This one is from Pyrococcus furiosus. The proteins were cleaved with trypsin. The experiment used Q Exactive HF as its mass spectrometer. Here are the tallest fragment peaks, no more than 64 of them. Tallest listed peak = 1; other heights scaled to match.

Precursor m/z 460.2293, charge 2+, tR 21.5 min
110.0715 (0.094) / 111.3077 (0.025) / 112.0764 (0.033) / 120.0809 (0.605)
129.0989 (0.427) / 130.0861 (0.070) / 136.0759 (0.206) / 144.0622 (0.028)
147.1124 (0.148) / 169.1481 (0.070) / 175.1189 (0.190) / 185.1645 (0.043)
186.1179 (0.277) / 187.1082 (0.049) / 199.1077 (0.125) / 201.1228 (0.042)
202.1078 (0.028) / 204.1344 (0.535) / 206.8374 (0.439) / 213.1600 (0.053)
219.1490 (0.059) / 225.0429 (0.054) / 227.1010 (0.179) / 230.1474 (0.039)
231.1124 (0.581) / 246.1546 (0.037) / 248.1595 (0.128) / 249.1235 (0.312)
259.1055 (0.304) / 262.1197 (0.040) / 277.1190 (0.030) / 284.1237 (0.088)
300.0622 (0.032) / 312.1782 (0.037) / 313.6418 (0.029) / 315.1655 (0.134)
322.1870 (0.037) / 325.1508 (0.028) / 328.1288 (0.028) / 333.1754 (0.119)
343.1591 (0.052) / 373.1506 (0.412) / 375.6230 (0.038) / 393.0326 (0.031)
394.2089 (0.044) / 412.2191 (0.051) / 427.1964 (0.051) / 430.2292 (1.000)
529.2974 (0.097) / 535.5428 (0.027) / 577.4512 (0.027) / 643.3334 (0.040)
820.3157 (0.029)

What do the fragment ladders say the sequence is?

Precursor record: m/z 460.2293 | charge 2+ | neutral mass 918.444 Da.

y fragments, read from the C-terminus, starting with one water and one proton (19.018):
y1 147.1124: +128.0946 = K
y2 204.1344: +57.0220 = G
y3 333.1754: +129.0410 = E
y4 430.2292: +97.0538 = P
y5 529.2974: +99.0682 = V
y6 643.3334: +114.0360 = N
Delta mass, final y ion to intact peptide (MH+): 276.12 = perhaps E + F (order unknown)

Partial sequence: <gap 276.12>NVPEGK.

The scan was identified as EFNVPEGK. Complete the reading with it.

- EF: calculated 276.111, observed 276.12
Total: 918.445 Da calculated, 918.444 Da from the precursor.

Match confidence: 99%
Peak annotations:
- 430.2292: y4
- 120.0809: immonium F
- 204.1344: y2
- 373.1506: b3-H2O
- 249.1235: a2
- 259.1055: b2-H2O
- 227.1010: PE internal
- 147.1124: y1
- 315.1655: y3-H2O
- 199.1077: PE-CO internal
- 333.1754: y3
- 529.2974: y5
- 284.1237: PEG internal
- 130.0861: y1-NH3
- 412.2191: y4-H2O
- 187.1082: y2-NH3
- 262.1197: FN internal
- 643.3334: y6
- 277.1190: b2